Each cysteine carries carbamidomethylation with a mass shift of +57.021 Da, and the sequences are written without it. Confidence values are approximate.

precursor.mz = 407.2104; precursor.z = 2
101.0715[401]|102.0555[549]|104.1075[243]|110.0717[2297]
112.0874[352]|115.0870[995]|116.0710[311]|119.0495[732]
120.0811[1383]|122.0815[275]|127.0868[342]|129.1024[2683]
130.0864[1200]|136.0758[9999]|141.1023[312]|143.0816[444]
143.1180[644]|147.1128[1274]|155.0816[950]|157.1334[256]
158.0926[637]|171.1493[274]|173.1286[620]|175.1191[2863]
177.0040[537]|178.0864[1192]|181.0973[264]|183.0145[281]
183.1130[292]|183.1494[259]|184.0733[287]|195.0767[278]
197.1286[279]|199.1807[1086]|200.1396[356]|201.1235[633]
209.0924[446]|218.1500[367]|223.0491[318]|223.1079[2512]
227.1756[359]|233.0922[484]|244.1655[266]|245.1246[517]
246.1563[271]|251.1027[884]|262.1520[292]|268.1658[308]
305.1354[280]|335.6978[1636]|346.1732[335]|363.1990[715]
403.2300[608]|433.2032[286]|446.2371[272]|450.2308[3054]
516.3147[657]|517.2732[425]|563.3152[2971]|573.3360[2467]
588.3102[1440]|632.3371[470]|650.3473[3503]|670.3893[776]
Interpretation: YSLSTSR
Est. probability: 99%
Mods: none
Elemental formula: C34H56N10O13
Monoisotopic mass: 812.4028 Da
Matched intensity: 50%
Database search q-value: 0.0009
Protein match: Peptidase S1 domain-containing protein (A0A1I8J6X0)
Location: 84-90
Species: Macrostomum lignano
Precursor neutral mass: 812.406 Da
Order taken from the database: none
Ions assigned:
112.0874: immonium R-17
136.0758: immonium Y
158.0926: y1-17
173.1286: int. SL-28
175.1191: y1
183.1130: int. SL-18
201.1235: int. SL
223.1079: a2
233.0922: b2-18
245.1246: y2-17
251.1027: b2
262.1520: y2
346.1732: b3-18
363.1990: y3
450.2308: y4
563.3152: y5
632.3371: y6-18
650.3473: y6

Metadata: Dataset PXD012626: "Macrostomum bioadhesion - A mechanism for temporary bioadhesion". The sample analysed here came from Macrostomum lignano. Experimental condition: strain: DV1. Protease used: trypsin. These are HCD spectra acquired on Q Exactive.